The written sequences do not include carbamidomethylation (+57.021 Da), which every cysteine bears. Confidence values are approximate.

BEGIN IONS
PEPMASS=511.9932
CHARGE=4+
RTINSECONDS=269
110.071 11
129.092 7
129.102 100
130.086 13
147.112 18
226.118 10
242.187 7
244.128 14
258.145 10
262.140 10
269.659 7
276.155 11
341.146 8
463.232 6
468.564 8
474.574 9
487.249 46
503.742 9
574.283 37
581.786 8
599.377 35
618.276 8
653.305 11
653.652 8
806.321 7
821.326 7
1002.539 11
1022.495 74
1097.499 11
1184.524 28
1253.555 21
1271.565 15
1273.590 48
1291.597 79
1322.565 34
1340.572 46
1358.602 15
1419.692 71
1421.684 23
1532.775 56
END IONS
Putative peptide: SPRPQSFCHSSSISPQDK (confident)
Elemental formula: C85H133N27O30S | Calculated monoisotopic mass: 2043.9432 Da | Precursor error: +0.2 ppm | Share of listed intensity explained: 42% | Cleavages seen: 9 of 17 | Measured neutral mass: 2043.944 Da | Order not shown by the fragments: P2-H9, P15-Q16
Annotated peaks: 147.11 y1, 262.14 y2, 487.25 y4, 244.13 y4++, 574.28 y5, 653.31 y17+++, 1097.50 b9, 1184.52 b10, 1271.57 b11, 1358.60 b12, 129.10 y1-H2O, 130.09 y1-NH3, 1253.56 b11-H2O, 1340.57 b12-H2O, 341.15 internal PQD, 110.07 imm(H)

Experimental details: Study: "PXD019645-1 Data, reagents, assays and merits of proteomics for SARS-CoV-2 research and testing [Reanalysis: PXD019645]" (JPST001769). The peptides result from digestion with trypsin. Instrument for these spectra: Orbitrap Fusion Lumos.